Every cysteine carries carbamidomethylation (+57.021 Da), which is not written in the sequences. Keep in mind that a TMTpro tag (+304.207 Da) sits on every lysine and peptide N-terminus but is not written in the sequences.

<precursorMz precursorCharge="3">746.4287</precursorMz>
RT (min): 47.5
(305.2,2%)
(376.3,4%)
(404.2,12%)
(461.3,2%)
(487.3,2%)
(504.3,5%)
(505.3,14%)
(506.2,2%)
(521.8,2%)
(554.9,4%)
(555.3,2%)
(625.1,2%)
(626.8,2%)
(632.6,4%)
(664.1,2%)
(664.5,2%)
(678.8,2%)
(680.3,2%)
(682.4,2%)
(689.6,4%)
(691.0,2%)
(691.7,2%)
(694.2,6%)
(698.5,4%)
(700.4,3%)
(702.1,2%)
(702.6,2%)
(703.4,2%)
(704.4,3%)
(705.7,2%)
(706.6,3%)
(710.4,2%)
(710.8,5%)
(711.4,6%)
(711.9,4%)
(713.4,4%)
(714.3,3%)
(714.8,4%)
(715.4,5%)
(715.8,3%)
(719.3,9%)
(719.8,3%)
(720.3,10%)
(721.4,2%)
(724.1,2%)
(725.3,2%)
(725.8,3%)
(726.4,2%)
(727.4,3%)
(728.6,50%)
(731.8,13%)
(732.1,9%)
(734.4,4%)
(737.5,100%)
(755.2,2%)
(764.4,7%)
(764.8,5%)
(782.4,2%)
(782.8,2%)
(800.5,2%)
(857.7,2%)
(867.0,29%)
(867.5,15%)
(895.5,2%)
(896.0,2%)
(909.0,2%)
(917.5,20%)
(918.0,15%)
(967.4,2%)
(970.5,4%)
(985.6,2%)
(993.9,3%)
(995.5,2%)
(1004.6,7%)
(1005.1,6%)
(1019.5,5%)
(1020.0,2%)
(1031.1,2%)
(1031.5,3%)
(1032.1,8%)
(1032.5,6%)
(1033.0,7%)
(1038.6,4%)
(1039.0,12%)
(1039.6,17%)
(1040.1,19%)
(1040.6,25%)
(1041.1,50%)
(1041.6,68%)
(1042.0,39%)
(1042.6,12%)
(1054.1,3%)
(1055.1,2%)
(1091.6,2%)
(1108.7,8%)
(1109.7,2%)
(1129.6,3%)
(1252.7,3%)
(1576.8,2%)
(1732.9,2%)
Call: VTPPTGQGSPTTKTTR
Match confidence: very strong
Molecular formula: C84[13C]14H167N23[15N]4O31
Mass error: -1.3 ppm
Backbone bonds with an ion: 7 of 15
From protein: Amine oxidase (KY5_6313, A0A291QHY4)
Residues: 276-291
Organism: Streptomyces formicae
Order not shown by the fragments: P3-T5, G6-Q7, P10-T15
Interpreted peaks: {"376.3": "a1", "404.2": "b1", "505.3": "b2", "506.2": "b2 13C", "521.8": "b8++", "554.9": "y7++", "626.8": "y9++", "719.3": "y11++", "782.4": "b5-H2O", "800.5": "b5", "867.0": "y14++", "917.5": "y15++", "985.6": "b7", "1032.1": "b15++", "1108.7": "y7", "1109.7": "y7 13C", "1129.6": "b9", "1252.7": "y9", "1732.9": "y14"}

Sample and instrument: Sample origin: Streptomyces formicae. Recorded for this sample: material: whole-cell biomass; medium: SFM agar; time: 5 days growth. The digest was prepared with trypsin. Data were collected with CID fragmentation on Orbitrap Eclipse. Fragment masses are of low resolution, good to about 0.5 m/z.